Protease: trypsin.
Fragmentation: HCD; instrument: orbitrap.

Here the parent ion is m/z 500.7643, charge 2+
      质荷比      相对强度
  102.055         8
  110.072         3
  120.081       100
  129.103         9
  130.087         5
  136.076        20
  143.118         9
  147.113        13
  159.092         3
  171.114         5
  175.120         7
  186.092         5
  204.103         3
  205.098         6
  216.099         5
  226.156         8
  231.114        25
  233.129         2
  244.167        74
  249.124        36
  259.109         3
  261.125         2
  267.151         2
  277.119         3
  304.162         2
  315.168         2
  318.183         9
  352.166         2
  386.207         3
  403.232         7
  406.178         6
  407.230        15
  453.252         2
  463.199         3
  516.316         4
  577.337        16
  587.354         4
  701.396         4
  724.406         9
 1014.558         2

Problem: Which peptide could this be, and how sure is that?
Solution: EFFGLYPK [99%]

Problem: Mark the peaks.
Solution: y1 147.113, y2 244.167, y3 407.230, y5 577.337, y6 724.406, b2 277.119, y1-H2O 129.103, y1-NH3 130.087, y2-H2O 226.156, b2-H2O 259.109, b3-H2O 406.178, b4-H2O 463.199, a1 102.055, a2 249.124, int(GL-CO) 143.118, int(GL) 171.114, int(FG) 205.098, int(YP-CO) 233.129, int(YP) 261.125, int(FGL) 318.183, int(FFG) 352.166, imm. F 120.081, imm. Y 136.076

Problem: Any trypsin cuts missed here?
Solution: Zero.

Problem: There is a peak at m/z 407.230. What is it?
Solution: The m/z 407.230 peak is y3, meaning the last 3 residues (YPK), charge 1+.

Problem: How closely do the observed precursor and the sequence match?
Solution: The error is +7.5 ppm, given a calculated m/z of 500.7606.

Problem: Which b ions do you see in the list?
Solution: b2.